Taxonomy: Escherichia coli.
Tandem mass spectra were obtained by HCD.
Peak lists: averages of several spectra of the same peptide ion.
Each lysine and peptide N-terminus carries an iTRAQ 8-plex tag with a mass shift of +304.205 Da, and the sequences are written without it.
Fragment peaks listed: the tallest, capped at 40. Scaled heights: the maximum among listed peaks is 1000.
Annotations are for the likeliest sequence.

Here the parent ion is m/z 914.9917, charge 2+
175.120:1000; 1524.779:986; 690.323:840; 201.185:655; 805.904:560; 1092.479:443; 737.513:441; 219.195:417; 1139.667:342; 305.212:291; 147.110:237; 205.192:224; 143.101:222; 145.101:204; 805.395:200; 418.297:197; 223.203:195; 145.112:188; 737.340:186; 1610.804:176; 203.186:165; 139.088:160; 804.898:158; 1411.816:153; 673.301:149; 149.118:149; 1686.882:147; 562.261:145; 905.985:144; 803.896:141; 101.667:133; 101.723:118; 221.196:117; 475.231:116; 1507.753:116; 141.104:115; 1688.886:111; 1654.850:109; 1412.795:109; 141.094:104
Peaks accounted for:
y1 +R	175.12
y4 +GQD	475.23
y5 +S	562.26
y6 +Q	690.32
y9 +WTD	1092.48
b1 +K	737.51
b4 +WTD	1139.67
b9	1654.85
y6-17	673.30
parent-18(2+)	905.99
cleaved tag	305.21
Ranked matches:
- KWTDQSGQDR | 0.99
PTMs: only the fixed ones
Formula: C64[13C]14H125N23[15N]2O25
Matched intensity: 38%
Backbone bonds with an ion: 5 of 9
Organism: Escherichia coli
Order not shown by the fragments: W2-D4, G7-D9